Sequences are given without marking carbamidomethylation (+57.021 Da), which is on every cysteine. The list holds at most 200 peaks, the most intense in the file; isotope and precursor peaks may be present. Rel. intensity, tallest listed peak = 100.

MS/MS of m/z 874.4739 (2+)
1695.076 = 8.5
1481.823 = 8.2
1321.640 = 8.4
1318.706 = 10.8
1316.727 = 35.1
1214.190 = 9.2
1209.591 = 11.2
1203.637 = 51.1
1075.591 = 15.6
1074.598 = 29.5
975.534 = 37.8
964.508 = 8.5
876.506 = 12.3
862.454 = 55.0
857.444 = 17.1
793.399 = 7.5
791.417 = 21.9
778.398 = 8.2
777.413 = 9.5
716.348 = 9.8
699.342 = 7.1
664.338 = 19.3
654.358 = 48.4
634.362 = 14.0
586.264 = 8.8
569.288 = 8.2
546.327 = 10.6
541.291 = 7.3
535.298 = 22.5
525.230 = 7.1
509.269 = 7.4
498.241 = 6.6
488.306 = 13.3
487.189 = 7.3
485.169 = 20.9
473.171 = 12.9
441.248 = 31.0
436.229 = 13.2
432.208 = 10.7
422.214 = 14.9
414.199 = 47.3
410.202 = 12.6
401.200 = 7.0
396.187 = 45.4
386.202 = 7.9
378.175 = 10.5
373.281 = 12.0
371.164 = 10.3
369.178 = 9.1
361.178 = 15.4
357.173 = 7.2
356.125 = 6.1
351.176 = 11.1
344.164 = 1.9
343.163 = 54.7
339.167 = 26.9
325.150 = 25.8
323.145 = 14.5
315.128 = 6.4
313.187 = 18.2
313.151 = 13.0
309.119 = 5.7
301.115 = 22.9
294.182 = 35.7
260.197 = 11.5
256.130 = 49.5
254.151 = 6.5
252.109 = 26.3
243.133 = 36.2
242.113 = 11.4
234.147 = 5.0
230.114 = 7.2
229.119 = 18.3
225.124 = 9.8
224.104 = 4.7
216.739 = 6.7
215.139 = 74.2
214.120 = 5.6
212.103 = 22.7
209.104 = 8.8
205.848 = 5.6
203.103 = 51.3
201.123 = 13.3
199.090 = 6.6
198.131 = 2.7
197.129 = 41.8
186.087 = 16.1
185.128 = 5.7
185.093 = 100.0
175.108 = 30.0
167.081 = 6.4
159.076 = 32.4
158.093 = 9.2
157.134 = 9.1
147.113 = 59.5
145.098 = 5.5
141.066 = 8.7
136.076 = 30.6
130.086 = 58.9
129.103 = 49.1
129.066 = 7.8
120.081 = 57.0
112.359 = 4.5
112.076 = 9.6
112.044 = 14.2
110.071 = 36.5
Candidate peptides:
1) TTASAIEVLAHNVFFK, very strong
Elemental formula: C81H126N20O23; Precursor mass error: +1.6 ppm; Explained intensity: 58%; Cleavages seen: 12 of 15
Identified fragments:
* 110.071 = immonium H
* 120.081 = immonium F
* 129.103 = y1-H2O
* 130.086 = y1-NH3
* 141.066 = AS-H2O internal
* 147.113 = y1
* 157.134 = AI-CO internal
* 159.076 = AS internal
* 175.108 = a2
* 185.093 = b2-H2O
* 185.128 = AI internal
* 201.123 = EV-CO internal
* 203.103 = b2
* 209.104 = AH internal
* 212.103 = ASA-H2O internal
* 214.120 = NV internal
* 229.119 = EV internal
* 230.114 = ASA internal
* 252.109 = HN internal
* 256.130 = b3-H2O
* 294.182 = y2
* 323.145 = AHN internal
* 343.163 = b4-H2O
* 344.164 = b4-H2O iso1
* 351.176 = HNV internal
* 361.178 = b4
* 401.200 = SAIE internal
* 414.199 = b5-H2O
* 422.214 = AHNV internal
* 432.208 = b5
* 436.229 = LAHN internal
* 441.248 = y3
* 498.241 = HNVF internal
* 654.358 = y5
* 791.417 = y6
* 862.454 = y7
* 975.534 = y8
* 1074.598 = y9
* 1203.637 = y10
* 1316.727 = y11
Apparently also in the isolation window: EINADLETNFNDLLK, charge 2, m/z 874.94; its peaks: b2 243.133, y2 260.197, b3 357.173, y3 373.281, y4 488.306, y8 964.508

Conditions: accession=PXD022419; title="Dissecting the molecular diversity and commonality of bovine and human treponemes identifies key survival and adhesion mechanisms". The sample: organism: Treponema pedis; material: cell pellet. Protease used: trypsin. Run on Q Exactive.